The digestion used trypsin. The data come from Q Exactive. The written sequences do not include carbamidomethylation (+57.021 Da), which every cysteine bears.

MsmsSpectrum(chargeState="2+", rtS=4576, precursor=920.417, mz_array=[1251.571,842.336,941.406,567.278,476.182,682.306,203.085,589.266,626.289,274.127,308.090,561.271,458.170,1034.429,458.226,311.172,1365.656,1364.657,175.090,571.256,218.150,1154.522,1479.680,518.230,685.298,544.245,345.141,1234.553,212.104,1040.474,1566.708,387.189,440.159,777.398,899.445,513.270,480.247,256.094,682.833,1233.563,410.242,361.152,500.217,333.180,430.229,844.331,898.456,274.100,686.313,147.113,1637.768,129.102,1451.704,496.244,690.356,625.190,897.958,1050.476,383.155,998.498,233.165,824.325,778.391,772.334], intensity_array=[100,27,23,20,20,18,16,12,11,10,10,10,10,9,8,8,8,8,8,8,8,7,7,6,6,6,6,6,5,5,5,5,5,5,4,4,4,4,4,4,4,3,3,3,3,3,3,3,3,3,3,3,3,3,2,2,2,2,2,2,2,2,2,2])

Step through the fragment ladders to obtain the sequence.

The precursor at m/z 920.417 with charge 2+ has a neutral mass of 1838.819 Da.

y ladder (C-terminus first), start = water + proton (19.018):
y1 147.113: +128.095 = K
y2 218.150: +71.037 = A
y3 333.180: +115.030 = D
y4 480.247: +147.067 = F
y5 567.278: +87.031 = S
y6 682.306: +115.028 = a mass that would fit D
y7 842.336: +160.030 = C(+57.02)
y8 941.406: +99.070 = V
y9 1040.474: +99.068 = V
y10 1154.522: +114.048 = N
y11 1251.571: +97.049 = P
y12 1364.657: +113.086 = L/I
y13 1479.680: +115.023 = D
y14 1566.708: +87.028 = S
From the last y ion to the intact peptide (MH+): 273.12 = a gap (could be C(+57.02) + L/I, or S + W, in either order)

b series, read from the N-terminus, beginning at a proton (1.007):
b2 203.085: +202.078 = a gap (could be A + M, or D + S, or T + T, in either order)
b4 361.152: +158.067 = a gap (could be A + S, or G + T, in either order)
b5 476.182: +115.030 = D
b6 589.266: +113.084 = L/I
b7 686.313: +97.047 = P
b? 998.498: +312.185 = a mass that would fit R + R

Between the cleavages of b 203.085 and y 1566.708, by the precursor mass: 71.04 = A

The steps fix {202.078}ASDLPNVVC{115.028}SFDAK, where a mass stands for residues that they leave open. Mass does not tell L from I, so L stands for either.

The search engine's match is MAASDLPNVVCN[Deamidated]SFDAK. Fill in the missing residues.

- MA: calculated 202.078, observed 202.078
- N[Deamidated]: calculated 115.027, observed 115.028
Calculated mass 1838.818 Da; observed 1838.819 Da.

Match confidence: 99%
Peaks accounted for:
147.113: y1
218.150: y2
333.180: y3
480.247: y4
567.278: y5
682.306: y6
842.336: y7
941.406: y8
1040.474: y9
1154.522: y10
1251.571: y11
626.289: y11++
1364.657: y12
682.833: y12++
1479.680: y13
1566.708: y14
203.085: b2
361.152: b4
476.182: b5
589.266: b6
686.313: b7
998.498: b10
129.102: y1-H2O
824.325: y7-H2O
1233.563: y11-H2O
1234.553: y11-NH3
458.170: b5-H2O
571.256: b6-H2O
175.090: a2
561.271: a6
212.104: int. PN
311.172: int. PNV
345.141: int. AASD
387.189: int. ASDL
410.242: int. PNVV
685.298: int. PNVVCN[Deamidated]
1365.656: y12 M+1